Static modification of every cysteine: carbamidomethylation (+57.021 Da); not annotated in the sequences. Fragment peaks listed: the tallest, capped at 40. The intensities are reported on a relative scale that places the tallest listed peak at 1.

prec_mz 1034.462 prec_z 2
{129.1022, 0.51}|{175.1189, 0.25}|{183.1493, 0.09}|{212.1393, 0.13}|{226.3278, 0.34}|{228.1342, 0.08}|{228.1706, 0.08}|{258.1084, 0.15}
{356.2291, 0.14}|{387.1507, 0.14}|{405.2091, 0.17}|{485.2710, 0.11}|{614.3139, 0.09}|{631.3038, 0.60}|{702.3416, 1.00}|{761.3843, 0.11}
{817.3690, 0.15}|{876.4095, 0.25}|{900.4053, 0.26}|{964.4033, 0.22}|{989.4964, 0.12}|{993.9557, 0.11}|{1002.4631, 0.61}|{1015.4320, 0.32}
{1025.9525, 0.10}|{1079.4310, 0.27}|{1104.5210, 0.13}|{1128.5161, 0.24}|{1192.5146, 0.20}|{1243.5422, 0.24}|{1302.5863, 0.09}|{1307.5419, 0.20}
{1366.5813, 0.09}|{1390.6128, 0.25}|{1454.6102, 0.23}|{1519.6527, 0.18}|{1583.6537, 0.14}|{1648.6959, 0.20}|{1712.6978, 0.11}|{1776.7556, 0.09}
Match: KVQEEFDIDM[Oxidation]DAPETER - confident
Chemical formula: C86H134N22O35S
Monoisotopic mass: 2066.9103 Da
Protein: Calmodulin regulator protein PCP4 (Pcp4, P63055)
Protein positions: 25-41
Taxon: Rattus norvegicus
Measured neutral mass: 2066.909 Da
Order taken from the database: K1-V2, P13-E14, T15-E16
Ion assignments: 702.3416 y6; 1002.4631 prec-64^2+; 631.3038 y5; 1015.4320 y9-64; 1079.4310 y9; 900.4053 y8-64; 1390.6128 y12-64; 175.1189 y1; 876.4095 b7; 1243.5422 y11-64; 1128.5161 y10-64; 1454.6102 y12; 964.4033 y8; 1307.5419 y11; 1648.6959 y14-64; 1192.5146 y10; 1519.6527 y13-64; 405.2091 y3; 817.3690 y7; 258.1084 internal QE; 387.1507 internal QEE; 356.2291 b3; 1583.6537 y13; 1104.5210 b9; 989.4964 b8; 761.3843 b6; 1712.6978 y14; 485.2710 b4; 1025.9525 prec-17^2+; 614.3139 b5; 1302.5863 b11-64; 1776.7556 y15-64; 1366.5813 b11; 228.1706 b2; 228.1342 internal VQ

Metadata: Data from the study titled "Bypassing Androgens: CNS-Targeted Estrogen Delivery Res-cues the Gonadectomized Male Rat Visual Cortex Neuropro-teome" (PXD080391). Material from Rattus norvegicus was analysed. Cleavage enzyme: trypsin. Mass spectrometer used: Orbitrap Exploris 480.